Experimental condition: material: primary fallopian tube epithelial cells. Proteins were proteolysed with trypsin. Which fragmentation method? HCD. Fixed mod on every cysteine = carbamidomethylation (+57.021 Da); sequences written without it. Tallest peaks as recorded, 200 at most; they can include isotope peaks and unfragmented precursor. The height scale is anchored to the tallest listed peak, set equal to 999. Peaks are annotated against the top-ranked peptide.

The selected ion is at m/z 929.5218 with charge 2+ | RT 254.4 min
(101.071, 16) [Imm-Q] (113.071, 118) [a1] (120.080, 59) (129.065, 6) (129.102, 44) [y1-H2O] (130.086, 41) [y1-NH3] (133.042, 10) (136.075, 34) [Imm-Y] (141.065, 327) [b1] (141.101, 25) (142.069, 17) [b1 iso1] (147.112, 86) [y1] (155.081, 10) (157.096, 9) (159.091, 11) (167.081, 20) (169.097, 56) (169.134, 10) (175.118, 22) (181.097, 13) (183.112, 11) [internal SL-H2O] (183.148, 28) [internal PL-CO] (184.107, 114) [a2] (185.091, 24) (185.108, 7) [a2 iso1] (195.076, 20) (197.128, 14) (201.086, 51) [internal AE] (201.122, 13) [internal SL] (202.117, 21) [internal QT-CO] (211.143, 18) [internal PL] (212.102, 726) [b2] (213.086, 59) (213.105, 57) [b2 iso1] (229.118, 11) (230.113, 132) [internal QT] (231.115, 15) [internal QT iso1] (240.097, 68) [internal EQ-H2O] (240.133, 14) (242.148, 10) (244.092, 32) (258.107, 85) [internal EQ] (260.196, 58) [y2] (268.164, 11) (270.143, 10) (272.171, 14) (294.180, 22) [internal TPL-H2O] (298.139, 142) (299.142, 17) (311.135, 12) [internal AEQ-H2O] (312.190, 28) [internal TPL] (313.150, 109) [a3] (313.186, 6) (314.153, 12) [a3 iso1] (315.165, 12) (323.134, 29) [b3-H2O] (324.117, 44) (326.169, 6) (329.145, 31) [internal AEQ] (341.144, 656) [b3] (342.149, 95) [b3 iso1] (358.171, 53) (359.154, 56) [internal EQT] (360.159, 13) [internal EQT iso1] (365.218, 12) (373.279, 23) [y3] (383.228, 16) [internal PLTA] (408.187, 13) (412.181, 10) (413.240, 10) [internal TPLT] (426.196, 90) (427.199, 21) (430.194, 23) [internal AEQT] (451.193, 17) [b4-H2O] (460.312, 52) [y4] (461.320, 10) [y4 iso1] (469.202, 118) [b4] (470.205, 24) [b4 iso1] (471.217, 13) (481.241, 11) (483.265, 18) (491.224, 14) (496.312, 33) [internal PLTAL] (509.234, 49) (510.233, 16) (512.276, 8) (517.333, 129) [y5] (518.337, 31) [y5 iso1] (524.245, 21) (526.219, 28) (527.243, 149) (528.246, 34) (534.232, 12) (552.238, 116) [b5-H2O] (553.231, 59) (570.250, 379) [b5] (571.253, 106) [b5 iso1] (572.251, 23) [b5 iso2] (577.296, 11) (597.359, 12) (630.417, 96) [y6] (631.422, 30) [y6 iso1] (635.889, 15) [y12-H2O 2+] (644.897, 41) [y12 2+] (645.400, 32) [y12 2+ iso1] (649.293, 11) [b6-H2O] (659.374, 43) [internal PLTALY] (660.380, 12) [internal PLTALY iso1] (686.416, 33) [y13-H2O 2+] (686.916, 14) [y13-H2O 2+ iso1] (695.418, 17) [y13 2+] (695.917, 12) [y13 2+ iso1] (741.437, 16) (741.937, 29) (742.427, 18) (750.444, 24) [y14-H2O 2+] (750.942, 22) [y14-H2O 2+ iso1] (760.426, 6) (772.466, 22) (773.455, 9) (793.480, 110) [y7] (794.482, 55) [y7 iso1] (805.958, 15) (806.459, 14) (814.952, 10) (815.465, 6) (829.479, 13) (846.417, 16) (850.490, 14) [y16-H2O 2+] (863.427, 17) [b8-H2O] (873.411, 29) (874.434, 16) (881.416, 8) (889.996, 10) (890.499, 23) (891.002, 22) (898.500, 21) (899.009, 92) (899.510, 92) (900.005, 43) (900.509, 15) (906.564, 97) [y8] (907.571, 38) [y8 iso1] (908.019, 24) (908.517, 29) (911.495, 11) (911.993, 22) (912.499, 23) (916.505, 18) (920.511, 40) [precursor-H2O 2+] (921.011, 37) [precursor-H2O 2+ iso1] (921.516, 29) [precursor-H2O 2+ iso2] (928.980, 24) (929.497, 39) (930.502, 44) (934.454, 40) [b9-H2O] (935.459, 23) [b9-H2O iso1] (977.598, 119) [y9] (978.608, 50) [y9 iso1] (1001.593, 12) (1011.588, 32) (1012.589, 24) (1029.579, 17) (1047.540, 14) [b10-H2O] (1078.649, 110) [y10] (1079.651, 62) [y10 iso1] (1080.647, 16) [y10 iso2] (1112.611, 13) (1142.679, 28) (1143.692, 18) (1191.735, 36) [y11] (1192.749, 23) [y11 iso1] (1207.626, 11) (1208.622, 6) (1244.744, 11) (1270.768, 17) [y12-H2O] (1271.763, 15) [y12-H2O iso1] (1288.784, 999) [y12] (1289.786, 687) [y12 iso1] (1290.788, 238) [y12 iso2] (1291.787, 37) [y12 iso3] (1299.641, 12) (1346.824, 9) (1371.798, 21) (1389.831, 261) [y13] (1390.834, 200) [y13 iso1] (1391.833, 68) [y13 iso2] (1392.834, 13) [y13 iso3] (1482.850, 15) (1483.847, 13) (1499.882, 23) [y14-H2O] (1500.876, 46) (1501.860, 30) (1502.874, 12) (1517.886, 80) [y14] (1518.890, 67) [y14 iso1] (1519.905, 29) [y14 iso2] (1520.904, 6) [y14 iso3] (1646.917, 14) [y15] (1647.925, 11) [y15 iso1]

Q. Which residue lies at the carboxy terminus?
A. Lysine, written K.

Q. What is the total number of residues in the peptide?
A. Number of residues: 17.

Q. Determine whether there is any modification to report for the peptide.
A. Yes. To be listed: carbamylation on the N-terminus.

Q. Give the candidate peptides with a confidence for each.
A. [+43.0058]-PAEQTPLTALYLGSLIK
Estimated confidence: 0.99